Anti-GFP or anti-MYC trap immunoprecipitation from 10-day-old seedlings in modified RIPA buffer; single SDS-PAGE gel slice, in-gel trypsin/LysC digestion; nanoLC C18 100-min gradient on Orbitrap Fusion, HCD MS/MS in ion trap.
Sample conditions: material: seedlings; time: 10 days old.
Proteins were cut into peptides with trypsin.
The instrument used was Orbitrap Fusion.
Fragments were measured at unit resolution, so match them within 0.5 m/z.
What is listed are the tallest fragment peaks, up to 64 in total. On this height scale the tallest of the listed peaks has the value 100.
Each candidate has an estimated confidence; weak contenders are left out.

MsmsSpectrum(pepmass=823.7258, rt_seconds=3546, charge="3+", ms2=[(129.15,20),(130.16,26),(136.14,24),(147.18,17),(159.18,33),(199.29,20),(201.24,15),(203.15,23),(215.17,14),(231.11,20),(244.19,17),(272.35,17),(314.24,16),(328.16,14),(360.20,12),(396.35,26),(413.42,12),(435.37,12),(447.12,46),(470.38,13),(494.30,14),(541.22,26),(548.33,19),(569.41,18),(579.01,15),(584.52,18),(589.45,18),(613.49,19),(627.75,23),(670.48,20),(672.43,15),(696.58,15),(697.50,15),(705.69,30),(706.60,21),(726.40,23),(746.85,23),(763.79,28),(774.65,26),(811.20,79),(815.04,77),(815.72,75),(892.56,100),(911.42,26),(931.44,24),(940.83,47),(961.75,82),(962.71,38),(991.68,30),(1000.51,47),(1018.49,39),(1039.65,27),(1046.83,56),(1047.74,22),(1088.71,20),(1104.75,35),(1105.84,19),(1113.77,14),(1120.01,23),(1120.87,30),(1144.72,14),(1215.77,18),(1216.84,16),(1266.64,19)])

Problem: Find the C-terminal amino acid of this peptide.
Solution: Lysine, written K.

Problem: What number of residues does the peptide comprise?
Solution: It has 21 residues.

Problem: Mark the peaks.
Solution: 129.15: y1-H2O | 136.14: Y immonium | 147.18: y1 | 203.15: a2 or y3^2 | 231.11: b2 | 360.20: b3-H2O | 435.37: b4 | 447.12: y7^2 | 548.33: b5 | 696.58: y5 | 892.56: y7 | 911.42: y15^2 | 961.75: y16^2 | 991.68: y8 | 1018.49: y17^2 | 1046.83: y18^2 | 1088.71: b19-H2O^2 | 1104.75: y9 | 1105.84: y9 isotope | 1120.01: y19^2 | 1266.64: b11

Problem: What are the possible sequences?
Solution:
1. TEM[+15.9949]GLTEEDEDVLVPVYKEEK (very high, 99%)

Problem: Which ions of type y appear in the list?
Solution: y1, y5, y7, y8, y9, y15, y16, y17, y18 and y19.